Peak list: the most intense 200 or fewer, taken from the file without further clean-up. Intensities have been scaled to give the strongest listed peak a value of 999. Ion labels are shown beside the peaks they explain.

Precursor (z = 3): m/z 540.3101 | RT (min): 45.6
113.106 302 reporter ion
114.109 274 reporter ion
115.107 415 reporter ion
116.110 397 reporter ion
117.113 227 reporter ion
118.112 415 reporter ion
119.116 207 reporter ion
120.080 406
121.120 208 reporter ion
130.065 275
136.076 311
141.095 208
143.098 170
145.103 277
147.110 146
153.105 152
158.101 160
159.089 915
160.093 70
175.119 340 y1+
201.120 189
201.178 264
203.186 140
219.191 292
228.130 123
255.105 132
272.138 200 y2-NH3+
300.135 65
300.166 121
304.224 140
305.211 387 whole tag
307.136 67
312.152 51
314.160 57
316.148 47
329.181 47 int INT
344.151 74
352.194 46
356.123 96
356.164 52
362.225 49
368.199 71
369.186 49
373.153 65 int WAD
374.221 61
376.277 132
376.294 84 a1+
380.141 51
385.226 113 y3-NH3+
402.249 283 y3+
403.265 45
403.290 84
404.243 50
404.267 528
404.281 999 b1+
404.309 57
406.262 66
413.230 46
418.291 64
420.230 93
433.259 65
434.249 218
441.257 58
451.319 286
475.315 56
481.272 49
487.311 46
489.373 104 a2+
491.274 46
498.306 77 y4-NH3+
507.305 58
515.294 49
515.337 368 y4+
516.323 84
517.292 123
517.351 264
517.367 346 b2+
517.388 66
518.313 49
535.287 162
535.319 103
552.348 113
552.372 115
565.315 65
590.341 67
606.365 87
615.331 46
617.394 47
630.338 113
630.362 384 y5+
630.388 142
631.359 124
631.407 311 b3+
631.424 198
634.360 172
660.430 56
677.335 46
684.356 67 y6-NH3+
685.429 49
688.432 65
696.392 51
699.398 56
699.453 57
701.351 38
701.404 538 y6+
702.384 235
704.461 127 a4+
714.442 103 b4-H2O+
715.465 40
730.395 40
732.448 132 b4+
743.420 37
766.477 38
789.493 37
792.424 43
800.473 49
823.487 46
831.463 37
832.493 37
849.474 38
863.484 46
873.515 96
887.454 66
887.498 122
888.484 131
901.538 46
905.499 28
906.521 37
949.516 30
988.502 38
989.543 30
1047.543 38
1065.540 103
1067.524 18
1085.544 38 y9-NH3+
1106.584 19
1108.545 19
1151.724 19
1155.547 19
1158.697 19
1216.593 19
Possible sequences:
* [iTRAQ8plex]-VINTWADIINR	99%
Modifications: an iTRAQ 8-plex tag on the N-terminus
Elemental formula: C66[13C]7H119N20[15N]O20
Monoisotopic mass: 1617.9145 Da
Error: -3.7 ppm
Share of listed intensity explained: 39%
Bond coverage: 9 of 10
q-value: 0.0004
Measured neutral mass: 1617.908 Da
Order not shown by the fragments: I9-N10

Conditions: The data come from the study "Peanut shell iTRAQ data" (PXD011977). Material from Arachis hypogaea was analysed. Sample conditions: run type: fraction series; material: shell; extract: high-pH reversed-phase peptide fraction; itraq channels: mixed treatment conditions. The protein sample was treated with trypsin for digestion. Measurements were performed with TripleTOF 5600 as the instrument.